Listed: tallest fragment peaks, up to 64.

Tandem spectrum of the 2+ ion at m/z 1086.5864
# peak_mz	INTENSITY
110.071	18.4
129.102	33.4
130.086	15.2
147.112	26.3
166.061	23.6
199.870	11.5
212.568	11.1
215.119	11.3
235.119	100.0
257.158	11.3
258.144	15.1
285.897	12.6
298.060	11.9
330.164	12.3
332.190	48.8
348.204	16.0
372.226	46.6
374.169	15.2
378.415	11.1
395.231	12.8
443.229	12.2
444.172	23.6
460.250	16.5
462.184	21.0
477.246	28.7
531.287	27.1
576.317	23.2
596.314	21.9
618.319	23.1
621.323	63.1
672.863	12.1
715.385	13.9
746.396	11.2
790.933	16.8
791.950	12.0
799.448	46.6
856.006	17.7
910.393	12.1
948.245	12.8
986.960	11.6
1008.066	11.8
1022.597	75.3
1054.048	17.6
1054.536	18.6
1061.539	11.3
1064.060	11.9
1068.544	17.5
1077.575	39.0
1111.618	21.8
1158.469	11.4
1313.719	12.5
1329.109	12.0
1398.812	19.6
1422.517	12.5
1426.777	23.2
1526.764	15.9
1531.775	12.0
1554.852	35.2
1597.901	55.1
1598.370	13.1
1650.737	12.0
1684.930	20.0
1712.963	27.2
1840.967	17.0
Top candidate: ASSSEIPGRLLTTLQSAQGQK (0.99)
Calculated mass: 2171.1546 Da | Share of listed intensity explained: 41% | Backbone bonds with an ion: 10 of 20 | Residues whose order the peaks leave open: A1-E5, P7-L11, G19-Q20
Ion assignments:
1597.901,y15
332.190,y3
799.448,y15 2+
1077.575,precursor-H2O 2+
1554.852,b15
129.102,y1-H2O
531.287,y5
147.112,y1
444.172,b5-H2O
1426.777,b14
618.319,y6
1111.618,b11
462.184,b5
856.006,y16 2+
1840.967,b18
790.933,y15-NH3 2+
460.250,y4
130.086,y1-NH3
258.144,y2-NH3
1313.719,b13
330.164,internal SEI
443.229,y4-NH3
257.158,y2-H2O
1061.539,y10

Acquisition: Fragment ions were generated by HCD. The sample consists of synthetic peptides.